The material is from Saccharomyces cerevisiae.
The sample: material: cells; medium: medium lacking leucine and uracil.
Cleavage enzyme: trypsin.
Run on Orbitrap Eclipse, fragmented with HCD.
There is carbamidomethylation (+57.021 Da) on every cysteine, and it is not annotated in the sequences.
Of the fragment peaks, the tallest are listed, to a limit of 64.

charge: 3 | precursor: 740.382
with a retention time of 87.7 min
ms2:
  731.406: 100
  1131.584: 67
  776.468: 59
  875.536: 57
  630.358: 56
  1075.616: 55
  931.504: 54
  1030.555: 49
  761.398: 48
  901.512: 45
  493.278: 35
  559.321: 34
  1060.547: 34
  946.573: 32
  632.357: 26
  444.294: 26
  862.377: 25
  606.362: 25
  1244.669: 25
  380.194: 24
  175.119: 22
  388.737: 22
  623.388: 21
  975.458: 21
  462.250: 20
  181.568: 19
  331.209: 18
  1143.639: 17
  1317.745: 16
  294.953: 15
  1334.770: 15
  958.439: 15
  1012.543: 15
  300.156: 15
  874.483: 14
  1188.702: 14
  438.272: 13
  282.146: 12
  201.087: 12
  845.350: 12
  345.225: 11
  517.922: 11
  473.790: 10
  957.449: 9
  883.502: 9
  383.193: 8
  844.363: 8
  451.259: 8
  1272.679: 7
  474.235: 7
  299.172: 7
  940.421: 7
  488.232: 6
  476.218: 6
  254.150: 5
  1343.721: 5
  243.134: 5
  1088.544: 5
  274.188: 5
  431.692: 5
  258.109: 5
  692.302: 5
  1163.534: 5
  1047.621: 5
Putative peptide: GTGLM(ox)SANNIIAEGIEK(ac)MGVR
Est. probability: 99%
Mods: oxidation on M5 and acetylation on K17; Theoretical neutral mass: 2218.1086 Da; Bond coverage: 13 of 20; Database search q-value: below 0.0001; Organism: Saccharomyces cerevisiae; Precursor neutral mass: 2218.124 Da
Fragment annotation: 175.119 = y1, 258.109 = internal AEG, 274.188 = y2, 282.146 = internal EGI-H2O, 300.156 = internal EGI, 331.209 = y3, 462.250 = y4, 476.218 = b5, 632.357 = y5, 761.398 = y6, 844.363 = b9-H2O, 845.350 = b9-NH3, 862.377 = b9, 874.483 = y7, 931.504 = y8, 957.449 = b10-H2O, 958.439 = b10-NH3, 975.458 = b10, 1060.547 = y9, 1088.544 = b11, 1131.584 = y10, 1244.669 = y11